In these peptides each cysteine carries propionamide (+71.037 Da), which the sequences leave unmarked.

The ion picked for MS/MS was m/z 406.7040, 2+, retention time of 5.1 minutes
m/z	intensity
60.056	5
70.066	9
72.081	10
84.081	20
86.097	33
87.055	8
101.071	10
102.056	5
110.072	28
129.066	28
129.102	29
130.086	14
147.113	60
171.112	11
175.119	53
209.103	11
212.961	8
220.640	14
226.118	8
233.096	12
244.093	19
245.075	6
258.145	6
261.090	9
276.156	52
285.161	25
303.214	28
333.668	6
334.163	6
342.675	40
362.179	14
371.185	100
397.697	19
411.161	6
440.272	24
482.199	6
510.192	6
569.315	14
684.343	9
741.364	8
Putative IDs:
* AGDEHKR | high, 99%
Elemental formula: C32H53N13O12 | Intensity explained: 68% | Bond coverage: 6 of 6 | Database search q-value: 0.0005 | Peptide ends: one end was not made by the enzyme | Order not fixed by the main ion series: none
Fragment annotation:
84.08 K-NH3 immonium
101.07 a2
102.06 E immonium
110.07 H immonium
129.07 b2
175.12 y1
244.09 b3
245.08 int DE
276.16 y4-H2O^2
285.16 y4^2
303.21 y2
333.67 y5-H2O^2
334.16 y5-NH3^2
342.68 y5^2
362.18 y6-H2O^2
371.19 y6^2
397.70 precursor-H2O^2
440.27 y3
482.20 a5
510.19 b5
569.32 y4
684.34 y5
741.36 y6

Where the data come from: Sample from Bos taurus. The sample: strain: German Holstein; material: kidney cortex and medulla; medium: total mixed ration, 15% crude protein. Peptides were generated by digestion with trypsin. The measurements were made on Q Exactive HF.